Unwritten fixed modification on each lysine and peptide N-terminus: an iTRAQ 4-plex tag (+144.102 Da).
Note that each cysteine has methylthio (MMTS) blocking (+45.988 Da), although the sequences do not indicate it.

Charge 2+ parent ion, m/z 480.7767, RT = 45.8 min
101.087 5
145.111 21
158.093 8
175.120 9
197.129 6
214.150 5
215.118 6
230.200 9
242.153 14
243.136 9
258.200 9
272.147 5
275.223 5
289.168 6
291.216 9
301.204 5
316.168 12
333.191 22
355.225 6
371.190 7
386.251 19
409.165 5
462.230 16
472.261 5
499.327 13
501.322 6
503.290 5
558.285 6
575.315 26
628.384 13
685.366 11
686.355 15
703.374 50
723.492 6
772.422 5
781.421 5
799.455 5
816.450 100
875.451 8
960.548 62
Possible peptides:
1. LQLETGR: 99%
PTMs: only the fixed ones
Elemental formula: C38[13C]3H73N12[15N]O13
Monoisotopic mass: 959.5522 Da
Error: -13.9 ppm
Bonds covered: 5 of 6
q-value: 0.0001
Protein: Polyribonucleotide nucleotidyltransferase (pnp, B5EMD4)
Location: 15-21
Species: Acidithiobacillus ferrooxidans
Fragment annotation:
- y(1)-NH3, 158.09
- y(1), 175.12
- y(2)-NH3, 215.12
- a(1), 230.20
- internal-LE, 243.14
- y(3), 333.19
- internal-QLE, 371.19
- b(2), 386.25
- y(4), 462.23
- precursor-NH3++, 472.26
- b(3), 499.33
- y(5)-NH3, 558.29
- y(5), 575.32
- b(4), 628.38
- y(6)-H2O, 685.37
- y(6)-NH3, 686.36
- y(6), 703.37

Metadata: Species of origin: Acidithiobacillus ferrooxidans ATCC 53993. The digest was prepared with trypsin. MS used: TripleTOF 5600.